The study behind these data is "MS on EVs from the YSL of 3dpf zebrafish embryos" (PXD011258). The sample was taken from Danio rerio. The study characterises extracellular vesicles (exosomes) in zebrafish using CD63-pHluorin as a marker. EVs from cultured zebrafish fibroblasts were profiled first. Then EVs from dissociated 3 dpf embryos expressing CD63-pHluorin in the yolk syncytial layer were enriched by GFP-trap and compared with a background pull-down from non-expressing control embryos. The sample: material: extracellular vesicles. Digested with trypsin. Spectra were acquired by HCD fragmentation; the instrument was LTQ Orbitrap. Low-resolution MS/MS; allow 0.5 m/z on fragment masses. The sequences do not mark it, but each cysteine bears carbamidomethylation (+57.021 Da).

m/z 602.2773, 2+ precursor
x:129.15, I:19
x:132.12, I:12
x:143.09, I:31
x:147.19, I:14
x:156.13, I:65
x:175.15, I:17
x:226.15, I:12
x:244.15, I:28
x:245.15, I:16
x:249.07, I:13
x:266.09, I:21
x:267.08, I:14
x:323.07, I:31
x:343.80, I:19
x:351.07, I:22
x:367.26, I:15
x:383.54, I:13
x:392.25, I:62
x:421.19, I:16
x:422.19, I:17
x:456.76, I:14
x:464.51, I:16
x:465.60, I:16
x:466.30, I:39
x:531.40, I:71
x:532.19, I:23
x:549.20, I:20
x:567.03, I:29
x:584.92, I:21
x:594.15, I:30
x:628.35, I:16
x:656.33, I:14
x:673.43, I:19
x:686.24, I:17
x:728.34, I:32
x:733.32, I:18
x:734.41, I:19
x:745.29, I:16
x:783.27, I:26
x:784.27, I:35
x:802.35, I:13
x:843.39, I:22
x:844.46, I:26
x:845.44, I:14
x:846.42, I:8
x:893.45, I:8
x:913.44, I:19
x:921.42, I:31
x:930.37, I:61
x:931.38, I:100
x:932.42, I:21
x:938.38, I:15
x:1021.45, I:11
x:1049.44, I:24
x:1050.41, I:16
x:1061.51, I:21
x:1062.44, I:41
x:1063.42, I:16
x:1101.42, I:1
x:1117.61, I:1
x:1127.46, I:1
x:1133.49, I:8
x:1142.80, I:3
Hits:
1. AAMSDFDRYK [high, 99%]
Theoretical neutral mass: 1202.5390 Da | Precursor mass error: +0.9 ppm | Explained intensity: 26% | Measured neutral mass: 1202.540 Da | Residues the ladder does not order: F6-D7, R8-Y9
Fragment assignments:
x:129.15, I:19, id:y1-H2O
x:132.12, I:12, id:unknown
x:143.09, I:31, id:b2
x:147.19, I:14, id:y1
x:156.13, I:65, id:unknown
x:175.15, I:17, id:unknown
x:226.15, I:12, id:unknown
x:244.15, I:28, id:unknown
x:245.15, I:16, id:unknown
x:249.07, I:13, id:unknown
x:266.09, I:21, id:unknown
x:267.08, I:14, id:unknown
x:323.07, I:31, id:unknown
x:343.80, I:19, id:unknown
x:351.07, I:22, id:unknown
x:367.26, I:15, id:unknown
x:383.54, I:13, id:unknown
x:392.25, I:62, id:unknown
x:421.19, I:16, id:unknown
x:422.19, I:17, id:y6++
x:456.76, I:14, id:unknown
x:464.51, I:16, id:unknown
x:465.60, I:16, id:unknown
x:466.30, I:39, id:y3
x:531.40, I:71, id:y8++
x:532.19, I:23, id:unknown
x:549.20, I:20, id:unknown
x:567.03, I:29, id:y9++
x:584.92, I:21, id:unknown
x:594.15, I:30, id:unknown
x:628.35, I:16, id:unknown
x:656.33, I:14, id:unknown
x:673.43, I:19, id:unknown
x:686.24, I:17, id:unknown
x:728.34, I:32, id:y5
x:733.32, I:18, id:unknown
x:734.41, I:19, id:unknown
x:745.29, I:16, id:unknown
x:783.27, I:26, id:unknown
x:784.27, I:35, id:unknown
x:802.35, I:13, id:unknown
x:843.39, I:22, id:y6
x:844.46, I:26, id:unknown
x:845.44, I:14, id:unknown
x:846.42, I:8, id:unknown
x:893.45, I:8, id:unknown
x:913.44, I:19, id:y7-NH3
x:921.42, I:31, id:unknown
x:930.37, I:61, id:y7
x:931.38, I:100, id:unknown
x:932.42, I:21, id:unknown
x:938.38, I:15, id:unknown
x:1021.45, I:11, id:unknown
x:1049.44, I:24, id:unknown
x:1050.41, I:16, id:unknown
x:1061.51, I:21, id:y8
x:1062.44, I:41, id:unknown
x:1063.42, I:16, id:unknown
x:1101.42, I:1, id:unknown
x:1117.61, I:1, id:unknown
x:1127.46, I:1, id:unknown
x:1133.49, I:8, id:unknown
x:1142.80, I:3, id:unknown